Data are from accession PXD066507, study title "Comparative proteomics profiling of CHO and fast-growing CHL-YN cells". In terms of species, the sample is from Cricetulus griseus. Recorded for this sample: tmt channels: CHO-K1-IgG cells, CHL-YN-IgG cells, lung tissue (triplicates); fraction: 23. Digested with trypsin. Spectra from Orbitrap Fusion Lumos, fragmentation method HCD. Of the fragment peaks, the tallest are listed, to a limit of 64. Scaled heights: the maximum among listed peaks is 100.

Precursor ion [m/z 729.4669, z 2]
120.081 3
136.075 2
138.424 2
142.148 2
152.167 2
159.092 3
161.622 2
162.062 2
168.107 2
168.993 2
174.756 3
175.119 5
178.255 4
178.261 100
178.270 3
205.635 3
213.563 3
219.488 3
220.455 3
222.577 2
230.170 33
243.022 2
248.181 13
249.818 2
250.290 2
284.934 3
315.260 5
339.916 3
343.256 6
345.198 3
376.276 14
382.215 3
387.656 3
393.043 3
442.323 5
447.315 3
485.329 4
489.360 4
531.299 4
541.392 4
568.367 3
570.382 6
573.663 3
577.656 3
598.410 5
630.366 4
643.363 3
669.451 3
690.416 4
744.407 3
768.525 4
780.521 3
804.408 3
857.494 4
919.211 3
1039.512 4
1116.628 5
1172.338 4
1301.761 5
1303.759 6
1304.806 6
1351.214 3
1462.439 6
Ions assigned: 159.092 (immonium W) | 230.170 (tag ion) | 315.260 (a1) | 343.256 (b1) | 376.276 (y1) | 485.329 (b3) | 598.410 (b4) | 669.451 (b5) | 690.416 (y3) | 768.525 (b6)
Assignment: [+229.1629]-LAALAVWQK[+229.1629] (0.90)
Modifications: a TMT 6/10/11-plex tag on the N-terminus and a TMT 6/10/11-plex tag on K9 | Elemental formula: C64[13C]8H118N14[15N]2O15 | Error: +1.4 ppm | Share of listed intensity explained: 22% | Bond coverage: 6 of 8 | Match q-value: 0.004 | Precursor neutral mass: 1456.919 Da | Residues whose order the peaks leave open: W7-Q8